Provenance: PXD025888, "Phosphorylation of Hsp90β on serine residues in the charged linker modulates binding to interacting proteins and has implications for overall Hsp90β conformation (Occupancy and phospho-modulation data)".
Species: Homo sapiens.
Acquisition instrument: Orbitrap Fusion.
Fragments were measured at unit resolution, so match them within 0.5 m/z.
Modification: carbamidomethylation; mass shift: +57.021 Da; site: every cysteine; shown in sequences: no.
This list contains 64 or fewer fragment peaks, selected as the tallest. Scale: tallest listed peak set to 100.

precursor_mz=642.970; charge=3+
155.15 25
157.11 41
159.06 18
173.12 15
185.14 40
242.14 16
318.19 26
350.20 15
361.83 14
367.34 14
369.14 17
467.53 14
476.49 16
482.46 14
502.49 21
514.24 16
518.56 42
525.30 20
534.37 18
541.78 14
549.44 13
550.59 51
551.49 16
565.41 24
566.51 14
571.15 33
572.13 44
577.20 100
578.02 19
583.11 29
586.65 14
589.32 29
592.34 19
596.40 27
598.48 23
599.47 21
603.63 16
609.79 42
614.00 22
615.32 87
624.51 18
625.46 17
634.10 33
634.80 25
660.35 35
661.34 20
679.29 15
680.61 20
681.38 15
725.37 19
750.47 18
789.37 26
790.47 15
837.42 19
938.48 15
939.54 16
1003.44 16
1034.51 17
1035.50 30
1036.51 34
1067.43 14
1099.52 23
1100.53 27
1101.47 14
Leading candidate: LVHQNSASDDAEASM(ox)ISK(+8) (prob. 0.99)
Formula: C71[13C]6H127N21[15N]2O32S | Theoretical neutral mass: 1925.8880 Da | Backbone bonds with an ion: 10 of 17 | Taxon: Homo sapiens | Precursor neutral mass: 1925.888 Da
Peak labels:
155.15  y1
185.14  a2
242.14  y2
350.20  b3
534.37  b10 2+
589.32  y5 or y11 2+
592.34  b5
634.10  b12 2+
660.35  y6
679.29  b6
725.37  y14 2+
750.47  b7
789.37  y7 or y15 2+
837.42  b8
1067.43  b10